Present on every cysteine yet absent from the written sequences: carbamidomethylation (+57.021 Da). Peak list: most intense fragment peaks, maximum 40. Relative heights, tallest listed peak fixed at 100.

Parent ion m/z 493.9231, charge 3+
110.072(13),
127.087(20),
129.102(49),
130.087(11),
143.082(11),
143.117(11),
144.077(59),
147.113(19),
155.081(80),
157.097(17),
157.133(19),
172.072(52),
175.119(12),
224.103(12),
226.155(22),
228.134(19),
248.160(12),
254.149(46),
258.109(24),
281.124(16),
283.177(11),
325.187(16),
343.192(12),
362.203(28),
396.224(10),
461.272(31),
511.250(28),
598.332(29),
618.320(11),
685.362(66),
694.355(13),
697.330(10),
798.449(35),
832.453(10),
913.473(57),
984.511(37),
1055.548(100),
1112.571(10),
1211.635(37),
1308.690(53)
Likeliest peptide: unknown
Measured neutral mass: 1478.747 Da

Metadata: The sample was obtained from Verticillium dahliae JR2. Sample details: strain: JR2; material: mycelium; medium: potato dextrose medium; time: 72 h growth; extract: GFP-Trap affinity pull-down. Protease: trypsin. Measurements were performed with Q Exactive HF as the instrument. Processing: isotope clusters collapsed and converted to charge 1; other peaks left as measured.